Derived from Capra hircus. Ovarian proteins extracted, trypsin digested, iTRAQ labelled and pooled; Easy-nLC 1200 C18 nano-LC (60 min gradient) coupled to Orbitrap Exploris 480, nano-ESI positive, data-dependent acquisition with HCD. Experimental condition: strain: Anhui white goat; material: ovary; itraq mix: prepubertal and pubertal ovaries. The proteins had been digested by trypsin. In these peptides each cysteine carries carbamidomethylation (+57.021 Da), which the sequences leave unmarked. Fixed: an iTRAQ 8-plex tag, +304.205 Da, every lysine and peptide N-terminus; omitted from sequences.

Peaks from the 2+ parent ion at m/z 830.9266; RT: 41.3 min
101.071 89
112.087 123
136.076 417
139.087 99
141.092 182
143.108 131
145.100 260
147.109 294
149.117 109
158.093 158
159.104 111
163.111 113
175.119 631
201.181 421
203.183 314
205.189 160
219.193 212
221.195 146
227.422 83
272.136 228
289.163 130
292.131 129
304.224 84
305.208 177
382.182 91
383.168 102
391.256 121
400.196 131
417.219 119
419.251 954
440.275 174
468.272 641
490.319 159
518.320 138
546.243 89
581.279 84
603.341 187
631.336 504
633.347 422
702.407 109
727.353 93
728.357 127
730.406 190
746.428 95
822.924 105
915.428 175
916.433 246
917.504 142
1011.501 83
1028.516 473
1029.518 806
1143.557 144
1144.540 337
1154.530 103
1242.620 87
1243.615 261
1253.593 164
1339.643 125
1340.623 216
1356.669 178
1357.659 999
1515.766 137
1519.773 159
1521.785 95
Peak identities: {"y1": 175.119, "y2": 289.163, "y3": 417.219, "y5": 727.353, "y7": 915.428, "y8": 1028.516, "y9": 1143.557, "y10": 1242.620, "b1": 419.251, "b2": 518.320, "b3": 633.347, "b4": 746.428, "y1-NH3": 158.093, "y2-NH3": 272.136, "y3-NH3": 400.196, "y8-NH3": 1011.501, "b6-NH3": 917.504, "a1": 391.256, "a2": 490.319, "immonium Q": 101.071, "immonium R-NH3": 112.087, "immonium Y": 136.076}
Peptide: NVDLSTFYQNR
Confidence in the match: near certain, 99%
Runners-up: n/a
Modified residues: only the fixed ones; Elemental formula: C66[13C]7H113N20[15N]O23; Precursor error: -8.2 ppm; Measured neutral mass: 1659.839 Da